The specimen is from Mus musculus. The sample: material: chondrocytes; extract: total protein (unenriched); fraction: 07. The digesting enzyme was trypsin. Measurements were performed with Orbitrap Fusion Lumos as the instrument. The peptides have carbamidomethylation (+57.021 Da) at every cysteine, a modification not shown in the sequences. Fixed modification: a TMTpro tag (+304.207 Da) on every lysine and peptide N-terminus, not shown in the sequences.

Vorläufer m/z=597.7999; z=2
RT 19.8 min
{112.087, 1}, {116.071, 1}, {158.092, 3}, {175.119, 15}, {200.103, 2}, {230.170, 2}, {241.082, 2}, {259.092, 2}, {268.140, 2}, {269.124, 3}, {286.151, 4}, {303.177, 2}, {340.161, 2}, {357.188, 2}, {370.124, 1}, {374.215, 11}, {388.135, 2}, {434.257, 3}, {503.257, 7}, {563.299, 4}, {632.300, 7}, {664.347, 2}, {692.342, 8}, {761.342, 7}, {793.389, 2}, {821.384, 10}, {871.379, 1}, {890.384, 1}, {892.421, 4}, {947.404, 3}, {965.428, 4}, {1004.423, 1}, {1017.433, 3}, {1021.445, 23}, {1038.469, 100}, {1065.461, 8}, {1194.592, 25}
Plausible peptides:
#1 EEEEAQR (99%)
Modified residues: only the fixed ones
Elemental formula: C42[13C]7H80N12[15N]2O20
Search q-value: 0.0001
Organism: Mus musculus
Neutral mass: 1193.585 Da
Stretches of unproven order: none
Fragment annotation: 112.09 -> imm R-NH3 | 158.09 -> y1-NH3+ | 175.12 -> y1+ | 286.15 -> y2-NH3+ | 303.18 -> y2+ | 357.19 -> y3-NH3+ | 370.12 -> internal EEE-H2O | 374.22 -> y3+ | 388.14 -> internal EEE | 434.26 -> b1+ | 503.26 -> y4+ | 563.30 -> b2+ | 632.30 -> y5+ | 664.35 -> a3+ | 692.34 -> b3+ | 761.34 -> y6+ | 793.39 -> a4+ | 821.38 -> b4+ | 892.42 -> b5+ | 1194.59 -> precursor+